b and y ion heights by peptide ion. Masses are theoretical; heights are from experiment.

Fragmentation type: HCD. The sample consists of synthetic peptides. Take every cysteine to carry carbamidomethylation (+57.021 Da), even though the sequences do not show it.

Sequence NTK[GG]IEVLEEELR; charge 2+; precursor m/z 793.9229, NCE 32
175.119 6 y_1
216.098 5 b_2
288.203 11 y_2
417.246 6 y_3
458.236 26 b_3
546.288 12 y_4
571.320 7 b_4
675.331 18 y_5
686.378 12 y_10 2+
700.362 2 b_5
736.901 8 y_11 2+
788.415 40 y_6
799.431 2 b_6
887.483 34 y_7
912.515 1 b_7
1016.526 100 y_8
1129.610 89 y_9
1371.748 13 y_10

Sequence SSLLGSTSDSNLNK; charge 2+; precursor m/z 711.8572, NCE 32
147.113 3 y_1
175.071 8 b_2
261.156 10 y_2
288.155 35 b_3
374.240 5 y_3
401.239 5 b_4
458.261 2 b_5
488.283 4 y_4
568.283 2 y_11 2+
575.315 13 y_5
690.342 7 y_6
777.374 17 y_7
878.421 19 y_8
965.453 24 y_9
1022.475 100 y_10
1135.559 27 y_11
1248.643 2 y_12

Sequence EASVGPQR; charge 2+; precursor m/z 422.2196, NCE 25
175.119 9 y_1
201.087 7 b_2
278.664 6 y_5 2+
288.119 3 b_3
322.180 3 y_6 2+
400.230 21 y_3
457.252 100 y_4
556.320 12 y_5
643.352 26 y_6

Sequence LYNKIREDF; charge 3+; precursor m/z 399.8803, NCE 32
166.086 23 y_1
277.155 4 b_2
281.113 4 y_2
404.222 23 y_6 2+
461.243 44 y_7 2+
519.293 4 b_4
542.775 27 y_8 2+
566.257 46 y_4
679.341 100 y_5
807.436 71 y_6
921.479 33 y_7